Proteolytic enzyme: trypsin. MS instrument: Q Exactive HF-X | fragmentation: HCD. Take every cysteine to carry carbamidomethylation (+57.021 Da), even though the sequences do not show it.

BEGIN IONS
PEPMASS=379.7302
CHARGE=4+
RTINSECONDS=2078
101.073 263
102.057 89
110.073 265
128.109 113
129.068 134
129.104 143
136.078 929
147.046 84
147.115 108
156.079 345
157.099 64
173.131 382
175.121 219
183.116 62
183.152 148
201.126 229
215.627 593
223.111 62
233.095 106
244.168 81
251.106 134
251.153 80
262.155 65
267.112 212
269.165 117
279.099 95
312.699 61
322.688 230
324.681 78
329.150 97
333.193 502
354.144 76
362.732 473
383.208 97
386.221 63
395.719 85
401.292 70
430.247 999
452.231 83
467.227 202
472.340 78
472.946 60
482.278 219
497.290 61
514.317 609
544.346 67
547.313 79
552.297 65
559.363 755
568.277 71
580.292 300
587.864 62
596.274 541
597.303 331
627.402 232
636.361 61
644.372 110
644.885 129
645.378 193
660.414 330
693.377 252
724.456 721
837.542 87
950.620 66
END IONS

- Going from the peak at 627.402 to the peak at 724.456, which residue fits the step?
  Spacing 97.054 -> proline (P), residue mass 97.053.

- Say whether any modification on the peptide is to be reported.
  No modification to report.

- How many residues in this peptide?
  The peptide has 14 residues.

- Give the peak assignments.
  - 147.115: y(1)
- 244.168: y(2)
- 514.317: y(4)
- 627.402: y(5)
- 724.456: y(6)
- 362.732: y(6)++
- 837.542: y(7)
- 950.620: y(8)
- 544.346: y(9)++
- 587.864: y(10)++
- 644.885: y(11)++
- 472.946: y(13)+++
- 157.099: b(2)
- 497.290: y(4)-NH3
- 129.104: a(2)
- 452.231: int(NSHL)
- 110.073: imm(H)

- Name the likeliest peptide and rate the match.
  VGANSHLLPINRPK
Probability correct: 0.99
Likely interfering peptide: HESLELPASR, 3+, precursor 380.20. Ions: y(1) 175.121, y(2) 262.155, b(2) 267.112, y(3) 333.193, b(3) 354.144, y(4) 430.247, b(5) 596.274